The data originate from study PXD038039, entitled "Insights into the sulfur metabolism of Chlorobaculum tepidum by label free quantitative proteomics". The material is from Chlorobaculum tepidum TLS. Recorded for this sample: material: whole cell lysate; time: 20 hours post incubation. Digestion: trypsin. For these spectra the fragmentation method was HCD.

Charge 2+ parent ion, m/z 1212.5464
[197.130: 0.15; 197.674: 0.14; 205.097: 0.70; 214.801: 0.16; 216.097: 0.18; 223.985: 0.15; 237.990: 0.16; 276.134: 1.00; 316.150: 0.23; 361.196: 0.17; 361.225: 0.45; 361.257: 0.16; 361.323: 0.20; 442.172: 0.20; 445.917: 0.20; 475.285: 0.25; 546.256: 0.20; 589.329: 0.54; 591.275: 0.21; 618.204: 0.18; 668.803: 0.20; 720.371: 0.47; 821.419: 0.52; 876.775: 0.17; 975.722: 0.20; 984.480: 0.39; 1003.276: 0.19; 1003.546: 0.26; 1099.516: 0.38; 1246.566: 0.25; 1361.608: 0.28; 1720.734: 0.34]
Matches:
1) FGALSDLTEEDFDYTMNTNLK [0.99]
Modifications: none; Molecular formula: C106H158N24O39S; Monoisotopic mass: 2423.0839 Da; Precursor mass error: -2.3 ppm; Bond coverage: 12 of 20; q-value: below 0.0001; Protein match: Sepiapterin reductase (CT0609, Q8KES3); Neutral mass: 2423.078 Da; Residues whose order the peaks leave open: F1-G2, L4-D6, T8-E10, T18-K21
Peak annotations:
- b3, 276.134
- b2, 205.097
- y5, 589.329
- y7, 821.419
- y6, 720.371
- y8, 984.480
- y9, 1099.516
- y14, 1720.734
- y11, 1361.608
- y4, 475.285
- y10, 1246.566
- int. LSD, 316.150
- b6, 591.275
- int. NT, 216.097